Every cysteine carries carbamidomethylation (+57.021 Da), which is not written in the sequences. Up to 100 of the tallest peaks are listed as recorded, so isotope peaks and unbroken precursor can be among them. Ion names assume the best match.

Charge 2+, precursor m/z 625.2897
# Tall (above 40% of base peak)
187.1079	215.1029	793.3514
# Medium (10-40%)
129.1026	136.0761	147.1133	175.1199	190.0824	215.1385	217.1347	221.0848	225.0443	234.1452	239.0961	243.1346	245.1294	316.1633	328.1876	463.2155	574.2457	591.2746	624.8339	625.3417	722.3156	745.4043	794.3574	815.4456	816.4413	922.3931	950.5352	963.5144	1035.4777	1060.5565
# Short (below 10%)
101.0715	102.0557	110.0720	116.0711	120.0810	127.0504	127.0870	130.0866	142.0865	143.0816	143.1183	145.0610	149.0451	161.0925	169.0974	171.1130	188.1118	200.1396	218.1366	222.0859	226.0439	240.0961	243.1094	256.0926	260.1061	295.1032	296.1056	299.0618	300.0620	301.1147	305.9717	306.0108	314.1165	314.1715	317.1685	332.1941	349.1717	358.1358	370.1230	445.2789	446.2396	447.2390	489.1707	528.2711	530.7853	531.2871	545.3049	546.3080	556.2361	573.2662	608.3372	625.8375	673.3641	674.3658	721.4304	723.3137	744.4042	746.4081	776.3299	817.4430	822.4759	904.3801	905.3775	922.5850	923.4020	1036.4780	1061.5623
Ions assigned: y1 +K 147.1133 | y2 +S 234.1452 | y3 +D 349.1717 | y4 +N 463.2155 | y5 +Q 591.2746 | y6 +M 722.3156 | y7 +A 793.3514 | y8 +E 922.3931 | y9 +L 1035.4777 | b2 +DV 215.1029 | b3 +L 328.1876 | b5 +EA 528.2711 | y1-18 129.1026 | y1-17 130.0866 | y5-18 573.2662 | y5-17 574.2457 | y7-17 776.3299 | y8-18 904.3801 | a2 187.1079 | int(LE-28) 215.1385 | int(QN) 243.1094 | int(LE) 243.1346 | int(MQ) 260.1061 | int(LEA) 314.1715 | int(QND) 358.1358 | imm. Q 101.0715 | imm. E 102.0557 | a2 isotope 188.1118 | y6 isotope 723.3137 | y7 isotope 794.3574 | y8-18 isotope 905.3775 | y8 isotope 923.4020 | y9 isotope 1036.4780
Top hit: DVLEAMQNDSK, probability 99%
PTMs: none | Precursor error: -0.6 ppm | Matched intensity: 54% | Backbone bonds with an ion: 9 of 10 | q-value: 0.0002 | Protein: Glycerol kinase (glpK2, Q18BQ0) | Residues: 390-400 | Measured neutral mass: 1248.565 Da | Stretches of unproven order: D1-V2

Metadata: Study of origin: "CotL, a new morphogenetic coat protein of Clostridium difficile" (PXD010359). The sample was taken from Clostridioides difficile 630. Recorded for this sample: strain: 630; material: spores; extract: total spore proteins, urea 8 M. The proteins underwent trypsin digestion. Acquired on Q Exactive HF with HCD.